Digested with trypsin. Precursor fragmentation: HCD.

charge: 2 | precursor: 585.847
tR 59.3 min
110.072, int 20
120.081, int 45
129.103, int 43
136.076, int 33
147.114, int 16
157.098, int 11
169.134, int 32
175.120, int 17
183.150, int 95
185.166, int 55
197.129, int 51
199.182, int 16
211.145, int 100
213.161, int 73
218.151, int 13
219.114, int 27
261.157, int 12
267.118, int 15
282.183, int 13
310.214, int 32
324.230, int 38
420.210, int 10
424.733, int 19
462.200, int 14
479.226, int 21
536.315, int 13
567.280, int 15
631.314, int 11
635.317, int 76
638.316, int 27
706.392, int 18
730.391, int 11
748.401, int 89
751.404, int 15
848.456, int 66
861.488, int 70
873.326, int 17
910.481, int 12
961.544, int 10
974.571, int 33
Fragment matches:
748.401: y8
635.317: y7
213.161: b2
861.488: y9
185.166: a2
129.103: y1-18
324.230: internal-IPI
310.214: b3
147.114: y1
536.315: y11^2
Interpretation: VIPIIGM(ox)GGIGK (confidence 0.90)
Modified residues: oxidation on M7
Chemical formula: C53H95N13O14S
Cleavages seen: 6 of 11
Measured neutral mass: 1169.679 Da
Residues whose order the peaks leave open: G6-G11